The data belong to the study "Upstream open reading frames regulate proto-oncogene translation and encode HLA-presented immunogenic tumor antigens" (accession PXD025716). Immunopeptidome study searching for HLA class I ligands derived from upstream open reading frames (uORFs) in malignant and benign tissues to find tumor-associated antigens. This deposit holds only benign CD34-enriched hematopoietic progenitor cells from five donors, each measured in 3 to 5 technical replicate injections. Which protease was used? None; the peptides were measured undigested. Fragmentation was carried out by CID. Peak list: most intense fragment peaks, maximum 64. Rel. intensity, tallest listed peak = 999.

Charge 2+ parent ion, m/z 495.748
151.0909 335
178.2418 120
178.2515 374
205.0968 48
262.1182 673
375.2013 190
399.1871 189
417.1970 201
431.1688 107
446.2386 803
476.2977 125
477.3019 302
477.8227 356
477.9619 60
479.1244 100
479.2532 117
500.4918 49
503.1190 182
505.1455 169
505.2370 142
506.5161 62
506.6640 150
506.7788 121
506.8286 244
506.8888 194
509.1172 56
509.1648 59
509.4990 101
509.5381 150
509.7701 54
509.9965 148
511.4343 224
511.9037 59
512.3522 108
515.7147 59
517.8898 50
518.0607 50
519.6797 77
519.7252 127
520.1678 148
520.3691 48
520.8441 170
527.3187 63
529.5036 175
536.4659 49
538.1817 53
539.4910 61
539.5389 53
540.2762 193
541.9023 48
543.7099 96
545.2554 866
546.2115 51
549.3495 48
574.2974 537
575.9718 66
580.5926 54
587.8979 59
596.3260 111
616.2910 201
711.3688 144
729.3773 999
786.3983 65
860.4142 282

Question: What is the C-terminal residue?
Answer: Tryptophan [W].

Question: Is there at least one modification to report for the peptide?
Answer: The answer is no.

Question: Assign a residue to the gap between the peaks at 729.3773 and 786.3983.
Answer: The spacing of 57.0210 matches glycine (G), whose residue mass is 57.0215.

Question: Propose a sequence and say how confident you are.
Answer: SESIQALGW
Conf.: 99%

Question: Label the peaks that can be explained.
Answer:
205.10  y1
262.12  y2
375.20  y3
446.24  y4
574.30  y5
417.20  b4
545.26  b5
616.29  b6
729.38  b7
786.40  b8
399.19  b4-H2O
711.37  b7-H2O

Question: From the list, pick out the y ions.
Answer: y1, y2, y3, y4 and y5.

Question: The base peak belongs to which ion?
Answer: At m/z 729.3773: b7, corresponding to the first 7 residues (SESIQAL), charge 1+.

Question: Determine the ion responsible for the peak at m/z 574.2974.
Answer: For m/z 574.2974, the assignment is y5: the last 5 residues (QALGW), charge 1+.